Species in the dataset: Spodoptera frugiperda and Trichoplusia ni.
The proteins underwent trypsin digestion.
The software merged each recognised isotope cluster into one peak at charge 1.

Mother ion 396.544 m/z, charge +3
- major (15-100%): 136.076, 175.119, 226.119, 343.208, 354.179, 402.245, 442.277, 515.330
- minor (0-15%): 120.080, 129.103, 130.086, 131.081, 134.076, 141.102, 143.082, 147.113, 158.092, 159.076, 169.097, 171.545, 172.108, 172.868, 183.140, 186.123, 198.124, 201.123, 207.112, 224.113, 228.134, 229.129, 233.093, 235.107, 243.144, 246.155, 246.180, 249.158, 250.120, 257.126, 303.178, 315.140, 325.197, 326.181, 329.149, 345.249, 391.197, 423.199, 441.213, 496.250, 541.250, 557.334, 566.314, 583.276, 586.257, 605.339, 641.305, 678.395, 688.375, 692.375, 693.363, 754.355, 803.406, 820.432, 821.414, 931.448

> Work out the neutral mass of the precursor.
1186.610 Da, obtained as 3 × (m/z − 1.00728).

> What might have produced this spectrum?
AAPQQSYVPAR
Match confidence: 0.99

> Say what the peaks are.
* 175.12 = y1
* 246.16 = y2
* 343.21 = y3
* 172.11 = y3++
* 442.28 = y4
* 605.34 = y5
* 303.18 = y5++
* 692.38 = y6
* 820.43 = y7
* 143.08 = b2
* 496.25 = b5
* 583.28 = b6
* 158.09 = y1-NH3
* 229.13 = y2-NH3
* 325.20 = y3-H2O
* 326.18 = y3-NH3
* 803.41 = y7-NH3
* 931.45 = y8-NH3
* 141.10 = internal-AP-CO
* 169.10 = internal-AP
* 198.12 = internal-PQ-CO
* 226.12 = internal-PQ
* 257.13 = internal-QQ
* 354.18 = internal-PQQ
* 441.21 = internal-PQQS
* 136.08 = Y immonium

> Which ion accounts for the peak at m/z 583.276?
What appears at m/z 583.276 is b6, namely the first 6 residues (AAPQQS), charge 1+.

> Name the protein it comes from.
Coiled-coil-helix-coiled-coil-helix domain-containing protein 2 (LOC113498651, A0A7E5W1N9, Trichoplusia ni), residues 18 to 28.